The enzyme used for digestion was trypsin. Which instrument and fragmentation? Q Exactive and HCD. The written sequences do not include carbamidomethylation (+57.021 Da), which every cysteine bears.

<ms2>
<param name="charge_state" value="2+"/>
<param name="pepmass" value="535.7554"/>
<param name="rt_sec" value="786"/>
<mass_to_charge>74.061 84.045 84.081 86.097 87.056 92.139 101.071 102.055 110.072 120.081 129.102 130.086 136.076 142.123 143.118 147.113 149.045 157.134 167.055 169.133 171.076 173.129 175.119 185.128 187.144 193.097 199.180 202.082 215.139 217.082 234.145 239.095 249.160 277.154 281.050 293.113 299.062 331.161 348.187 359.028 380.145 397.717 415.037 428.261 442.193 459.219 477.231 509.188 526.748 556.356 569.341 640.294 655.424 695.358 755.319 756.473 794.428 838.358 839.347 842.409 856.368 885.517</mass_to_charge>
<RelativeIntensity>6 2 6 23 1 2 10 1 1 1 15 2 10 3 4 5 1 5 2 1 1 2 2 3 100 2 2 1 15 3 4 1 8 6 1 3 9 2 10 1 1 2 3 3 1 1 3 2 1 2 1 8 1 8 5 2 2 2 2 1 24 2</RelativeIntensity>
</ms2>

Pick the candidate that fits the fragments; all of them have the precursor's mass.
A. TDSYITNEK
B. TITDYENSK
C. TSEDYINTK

The peptide is TITDYENSK (B). Matches among the b and y ions: 2 for A, 8 for B and 1 for C.

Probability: 0.99
Fragment matches:
74.061	a1
84.045	imm. E-H2O
84.081	imm. K-NH3
86.097	imm. L/I
87.056	imm. N
102.055	imm. E
129.102	y1-H2O
130.086	y1-NH3
136.076	imm. Y
147.113	y1
187.144	a2
202.082	internal NS
215.139	b2
217.082	internal TD
234.145	y2
293.113	internal YE
331.161	y3-NH3
348.187	y3
380.145	internal TDY
459.219	y4-H2O
477.231	y4
509.188	internal TDYE
526.748	prec-H2O²⁺
640.294	y5
755.319	y6
838.358	y7-H2O
839.347	y7-NH3
856.368	y7